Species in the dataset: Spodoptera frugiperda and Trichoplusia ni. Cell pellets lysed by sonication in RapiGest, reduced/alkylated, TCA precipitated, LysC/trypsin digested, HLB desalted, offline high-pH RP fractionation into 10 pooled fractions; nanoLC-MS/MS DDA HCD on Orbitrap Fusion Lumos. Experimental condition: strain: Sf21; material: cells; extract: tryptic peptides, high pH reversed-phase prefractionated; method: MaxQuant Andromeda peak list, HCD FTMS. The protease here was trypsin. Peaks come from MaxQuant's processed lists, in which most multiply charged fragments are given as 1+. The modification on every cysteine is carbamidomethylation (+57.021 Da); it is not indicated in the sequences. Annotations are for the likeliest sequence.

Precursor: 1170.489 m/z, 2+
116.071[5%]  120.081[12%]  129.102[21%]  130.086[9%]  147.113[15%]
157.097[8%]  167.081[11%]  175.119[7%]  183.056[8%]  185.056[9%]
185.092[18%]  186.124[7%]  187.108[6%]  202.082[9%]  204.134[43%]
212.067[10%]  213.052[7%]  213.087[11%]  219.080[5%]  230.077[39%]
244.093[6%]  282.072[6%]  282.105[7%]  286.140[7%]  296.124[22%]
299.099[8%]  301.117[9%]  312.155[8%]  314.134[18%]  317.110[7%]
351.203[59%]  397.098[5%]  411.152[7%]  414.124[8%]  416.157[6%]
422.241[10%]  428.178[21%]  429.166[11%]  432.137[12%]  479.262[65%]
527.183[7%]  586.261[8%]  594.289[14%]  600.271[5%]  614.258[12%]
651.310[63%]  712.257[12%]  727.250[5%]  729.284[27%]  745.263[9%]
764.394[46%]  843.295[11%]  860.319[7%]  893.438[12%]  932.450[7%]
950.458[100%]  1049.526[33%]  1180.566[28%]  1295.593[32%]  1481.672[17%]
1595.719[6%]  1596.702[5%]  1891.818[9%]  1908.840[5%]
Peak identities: imm(F) at 120.081 | y1-18 at 129.102 | y1-17 at 130.086 | y1 at 147.113 | int. VG at 157.097 | int. PS-18 at 167.081 | int. PS at 185.092 | y2-18 at 186.124 | y2-17 at 187.108 | a2 at 202.082 | y2 at 204.134 | b2-18 at 212.067 | b2-17 at 213.052 | int. DP at 213.087 | b2 at 230.077 | int. EN at 244.093 | int. VGE at 286.140 | int. PSE-18 at 296.124 | b3-18 at 299.099 | int. GDGA at 301.117 | int. PSE at 314.134 | b3 at 317.110 | y3 at 351.203 | b4-18 at 414.124 | int. NWD at 416.157 | y4 at 422.241 | int. PSEN at 428.178 | b4 at 432.137 | y5 at 479.262 | y6 at 594.289 | int. PSENW at 614.258 | y7 at 651.310 | b7-18 at 727.250 | int. PSENWD at 729.284 | b7 at 745.263 | y8 at 764.394 | y9 at 893.438 | y10-18 at 932.450 | y10 at 950.458 | y11 at 1049.526 | y12 at 1180.566 | y13 at 1295.593 | y14 at 1481.672 | y15 at 1595.719 | y18-17 at 1891.818 | y18 at 1908.840
Assignment: DNSDPSENWDMVGELGDGAFGK
Confidence in the match: 0.99
Explained intensity: 87% | Source protein: Serine/threonine-protein kinase 10 isoform X1 (LOC118278555, A0A9R0F5H2) | Observed mass: 2338.963 Da